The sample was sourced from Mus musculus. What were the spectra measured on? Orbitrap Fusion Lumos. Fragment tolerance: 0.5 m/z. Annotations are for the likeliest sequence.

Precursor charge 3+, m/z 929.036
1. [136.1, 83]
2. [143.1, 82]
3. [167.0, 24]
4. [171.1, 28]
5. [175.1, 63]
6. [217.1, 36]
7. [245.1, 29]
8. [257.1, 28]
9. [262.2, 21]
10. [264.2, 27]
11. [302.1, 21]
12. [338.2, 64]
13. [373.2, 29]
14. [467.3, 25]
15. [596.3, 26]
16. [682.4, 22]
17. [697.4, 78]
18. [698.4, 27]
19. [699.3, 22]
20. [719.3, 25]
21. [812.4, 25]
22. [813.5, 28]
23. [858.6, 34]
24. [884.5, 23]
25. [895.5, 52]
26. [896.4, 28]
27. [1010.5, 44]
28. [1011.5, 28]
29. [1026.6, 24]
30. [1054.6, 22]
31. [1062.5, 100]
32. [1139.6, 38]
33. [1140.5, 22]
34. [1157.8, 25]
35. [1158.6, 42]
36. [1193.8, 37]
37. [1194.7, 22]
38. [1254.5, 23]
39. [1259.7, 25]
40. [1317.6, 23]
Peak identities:
- 175.1: y1
- 338.2: y2
- 467.3: y3
- 596.3: y4
- 697.4: y5
- 812.4: y6
- 171.1: b2
- 302.1: b3
- 373.2: b4
- 1054.6: b11
- 895.5: y7-H3PO4
- 1010.5: y8-H3PO4
- 1254.5: y10-H3PO4
- 143.1: a2
- 1026.6: a11
- 136.1: Imm-Y
- 698.4: y5 iso1
- 1011.5: y8-H3PO4 iso1
Best candidate: GLMAGGRPEGQYSEDEDT[Phospho]DTEEYR (prob. 95%)
Mods: phosphorylation on T18
Elemental formula: C110H166N31O50PS
Calculated monoisotopic mass: 2784.0858 Da
Matched intensity: 52%
Measured neutral mass: 2784.086 Da
Order not fixed by the main ion series: G1-L2, G5-Q11, Y12-T18